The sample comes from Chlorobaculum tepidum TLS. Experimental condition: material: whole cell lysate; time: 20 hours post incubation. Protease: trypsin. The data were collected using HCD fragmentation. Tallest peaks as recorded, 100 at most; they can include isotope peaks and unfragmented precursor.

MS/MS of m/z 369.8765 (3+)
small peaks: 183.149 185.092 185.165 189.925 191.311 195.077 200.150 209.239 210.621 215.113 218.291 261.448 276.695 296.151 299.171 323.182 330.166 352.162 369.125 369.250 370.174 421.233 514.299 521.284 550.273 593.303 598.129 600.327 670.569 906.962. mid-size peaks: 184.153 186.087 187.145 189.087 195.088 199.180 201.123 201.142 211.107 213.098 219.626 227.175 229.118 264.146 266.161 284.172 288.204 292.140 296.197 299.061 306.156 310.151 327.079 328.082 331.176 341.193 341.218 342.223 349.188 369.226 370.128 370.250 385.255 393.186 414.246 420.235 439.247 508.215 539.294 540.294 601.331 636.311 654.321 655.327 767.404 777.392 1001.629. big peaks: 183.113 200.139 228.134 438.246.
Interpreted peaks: 195.088 [int GH]; 199.180 [int IL-CO]; 200.139 [a2]; 201.123 [int LD-CO]; 201.142 [a2 isotope]; 211.107 [b2-NH3]; 219.626 [y4 2+]; 227.175 [int IL]; 228.134 [b2]; 229.118 [int LD]; 266.161 [y2-H2O]; 284.172 [y2]; 292.140 [int PGH]; 323.182 [y3-H2O]; 330.166 [int LDT]; 341.193 [y3]; 341.218 [b3]; 342.223 [b3 isotope]; 393.186 [int TPGH]; 420.235 [y4-H2O]; 438.246 [y4]; 439.247 [y4 isotope]; 521.284 [y5-H2O]; 539.294 [y5]; 540.294 [y5 isotope]; 636.311 [y6-H2O]; 654.321 [y6]; 655.327 [y6 isotope]; 767.404 [y7]
Match: INILDTPGHK (99%)
Formula: C49H82N14O15
Theoretical neutral mass: 1106.6084 Da
Cleavages seen: 7 of 9
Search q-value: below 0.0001
Organism: Chlorobaculum tepidum
Neutral mass: 1106.608 Da
Residues the ladder does not order: I1-N2, H9-K10